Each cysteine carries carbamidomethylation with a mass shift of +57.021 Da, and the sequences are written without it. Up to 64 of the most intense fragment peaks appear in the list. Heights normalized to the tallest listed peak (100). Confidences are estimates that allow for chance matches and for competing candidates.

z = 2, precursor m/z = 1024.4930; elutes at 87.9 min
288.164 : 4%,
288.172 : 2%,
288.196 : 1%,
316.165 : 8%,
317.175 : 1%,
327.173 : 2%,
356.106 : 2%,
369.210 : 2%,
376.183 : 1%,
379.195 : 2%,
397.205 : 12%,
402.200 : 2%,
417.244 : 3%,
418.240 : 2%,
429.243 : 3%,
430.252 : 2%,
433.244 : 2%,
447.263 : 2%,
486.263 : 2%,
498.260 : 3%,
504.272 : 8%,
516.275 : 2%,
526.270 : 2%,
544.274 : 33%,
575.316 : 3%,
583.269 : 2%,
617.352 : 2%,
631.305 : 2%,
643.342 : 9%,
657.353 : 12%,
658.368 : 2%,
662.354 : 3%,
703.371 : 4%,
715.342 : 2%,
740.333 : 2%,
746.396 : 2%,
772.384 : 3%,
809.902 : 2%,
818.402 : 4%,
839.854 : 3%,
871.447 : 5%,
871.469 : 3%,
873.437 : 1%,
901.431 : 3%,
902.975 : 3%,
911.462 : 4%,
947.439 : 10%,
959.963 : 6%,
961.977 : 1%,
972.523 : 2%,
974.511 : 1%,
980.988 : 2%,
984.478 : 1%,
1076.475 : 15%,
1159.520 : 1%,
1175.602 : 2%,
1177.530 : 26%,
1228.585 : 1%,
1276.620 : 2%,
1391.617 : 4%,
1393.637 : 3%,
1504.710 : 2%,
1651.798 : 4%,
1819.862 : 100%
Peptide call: [Acetyl]-SVPAFIDVTEEDQASELR (99%)
Molecular formula: C88H138N22O34; Theoretical neutral mass: 2046.9746 Da; Error: -1.5 ppm; Explained intensity: 80%; Cleavages seen: 14 of 17; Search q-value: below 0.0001; Order taken from the database: P3-A4, E16-R18
Ions assigned: 316.165 = PAF internal, 369.210 = a4, 376.183 = FID internal, 379.195 = b4-H2O, 397.205 = b4, 417.244 = y3, 486.263 = y4-H2O, 504.272 = y4, 526.270 = b5-H2O, 544.274 = b5, 575.316 = y5, 643.342 = PAFIDV internal, 657.353 = b6, 703.371 = y6, 772.384 = b7, 818.402 = y7, 871.447 = b8, 901.431 = y16-H2O++, 947.439 = y8, 959.963 = y17++, 972.523 = b9, 1076.475 = y9, 1159.520 = y10-H2O, 1177.530 = y10, 1276.620 = y11, 1391.617 = y12, 1504.710 = y13, 1651.798 = y14, 1819.862 = y16

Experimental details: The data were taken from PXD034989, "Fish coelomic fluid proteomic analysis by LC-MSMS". The peptides come from proteins digested with trypsin. The instrument in this experiment was timsTOF Pro.